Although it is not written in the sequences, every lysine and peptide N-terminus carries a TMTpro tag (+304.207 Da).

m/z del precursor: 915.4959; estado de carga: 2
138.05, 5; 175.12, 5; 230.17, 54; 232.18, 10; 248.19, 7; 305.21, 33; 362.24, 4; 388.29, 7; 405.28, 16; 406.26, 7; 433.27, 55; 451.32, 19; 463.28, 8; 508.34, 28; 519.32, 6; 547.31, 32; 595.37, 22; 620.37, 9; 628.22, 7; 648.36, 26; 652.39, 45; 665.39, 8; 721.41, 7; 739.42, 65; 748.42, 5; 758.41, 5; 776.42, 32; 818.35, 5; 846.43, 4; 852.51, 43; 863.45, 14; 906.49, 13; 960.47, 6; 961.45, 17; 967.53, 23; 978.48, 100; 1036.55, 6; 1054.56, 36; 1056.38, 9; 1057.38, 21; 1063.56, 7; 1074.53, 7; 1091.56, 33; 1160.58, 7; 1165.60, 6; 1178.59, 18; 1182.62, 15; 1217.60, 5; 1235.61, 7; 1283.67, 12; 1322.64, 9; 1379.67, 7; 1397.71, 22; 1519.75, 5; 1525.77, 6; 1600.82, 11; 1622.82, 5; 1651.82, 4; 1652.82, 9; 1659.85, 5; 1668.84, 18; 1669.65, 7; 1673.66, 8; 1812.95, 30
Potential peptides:
- QNTQSDISGSGK: confident
PTMs: only the fixed ones | Molecular formula: C63[13C]14H130N18[15N]4O28 | Explained intensity: 75% | Backbone bonds with an ion: 11 of 11 | Organism: Mus musculus | Neutral mass: 1828.977 Da | Stretches of unproven order: none
What each peak is: 305.21 = cleaved tag | 405.28 = a1 | 433.27 = b1 | 451.32 = y1 | 508.34 = y2 | 519.32 = a2 | 547.31 = b2 | 595.37 = y3 | 620.37 = a3 | 648.36 = b3 | 652.39 = y4 | 721.41 = y5-H2O | 739.42 = y5 | 748.42 = a4 | 758.41 = b4-H2O | 776.42 = b4 | 852.51 = y6 | 863.45 = b5 | 906.49 = p-H2O(2+) | 960.47 = b6-H2O | 961.45 = b6-NH3 | 967.53 = y7 | 978.48 = b6 | 1036.55 = y8-H2O | 1054.56 = y8 | 1063.56 = a7 | 1074.53 = b7-NH3 | 1091.56 = b7 | 1160.58 = b8-H2O | 1165.60 = y9-NH3 | 1178.59 = b8 | 1182.62 = y9 | 1217.60 = b9-H2O | 1235.61 = b9 | 1283.67 = y10 | 1322.64 = b10 | 1379.67 = b11 | 1397.71 = y11

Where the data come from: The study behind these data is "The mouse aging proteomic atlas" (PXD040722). Origin (species): Mus musculus. Experimental condition: strain: C57BL/6J; genotype: wild type; mixed in run: ages 6, 15, 24 and 30 months. Protease: trypsin. The data come from Orbitrap Fusion Lumos.